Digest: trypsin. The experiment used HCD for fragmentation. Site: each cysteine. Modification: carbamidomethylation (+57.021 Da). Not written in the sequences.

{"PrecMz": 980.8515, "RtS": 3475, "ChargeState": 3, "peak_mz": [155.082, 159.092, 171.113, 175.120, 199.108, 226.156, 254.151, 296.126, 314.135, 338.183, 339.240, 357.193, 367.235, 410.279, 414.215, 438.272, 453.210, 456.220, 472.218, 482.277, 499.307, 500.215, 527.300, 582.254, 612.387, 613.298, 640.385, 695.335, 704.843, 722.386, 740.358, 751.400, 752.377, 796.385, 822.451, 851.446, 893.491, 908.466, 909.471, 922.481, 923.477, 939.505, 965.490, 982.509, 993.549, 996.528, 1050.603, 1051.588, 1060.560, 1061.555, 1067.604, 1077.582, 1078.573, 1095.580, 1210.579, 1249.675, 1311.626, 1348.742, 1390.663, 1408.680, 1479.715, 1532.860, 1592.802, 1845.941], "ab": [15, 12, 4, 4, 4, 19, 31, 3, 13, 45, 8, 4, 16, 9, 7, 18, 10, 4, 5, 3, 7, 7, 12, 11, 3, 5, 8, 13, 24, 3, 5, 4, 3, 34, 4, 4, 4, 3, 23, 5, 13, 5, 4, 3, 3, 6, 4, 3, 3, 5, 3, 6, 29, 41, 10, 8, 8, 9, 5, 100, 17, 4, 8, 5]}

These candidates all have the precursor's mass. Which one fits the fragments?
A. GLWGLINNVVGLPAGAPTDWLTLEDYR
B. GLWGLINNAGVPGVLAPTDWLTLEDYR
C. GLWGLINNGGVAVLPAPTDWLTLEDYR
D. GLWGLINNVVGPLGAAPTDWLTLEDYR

Option B. b and y ions that find a matching peak: 19 for A, 26 for B, 20 for C and 19 for D.

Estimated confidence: 0.99
Identified fragments:
175.120  y1
338.183  y2
453.210  y3
582.254  y4
695.335  y5
796.385  y6
909.471  y7
1210.579  y9
1311.626  y10
1408.680  y11
704.843  y11^2+
1479.715  y12
740.358  y12^2+
1592.802  y13
1845.941  y16
923.477  y16^2+
171.113  b2
357.193  b3
414.215  b4
527.300  b5
640.385  b6
939.505  b9
996.528  b10
1249.675  b13
1348.742  b14
1532.860  b16
1390.663  y11-H2O
851.446  b8-NH3
922.481  b9-NH3
1077.582  b11-H2O
1078.573  b11-NH3
499.307  a5
612.387  a6
155.082  int(PG)
199.108  int(PT)
254.151  int(GVP)
296.126  int(PTD-H2O)
314.135  int(PTD)
367.235  int(PGVL)
438.272  int(PGVLA)
500.215  int(PTDW)
613.298  int(PTDWL)
159.092  Imm-W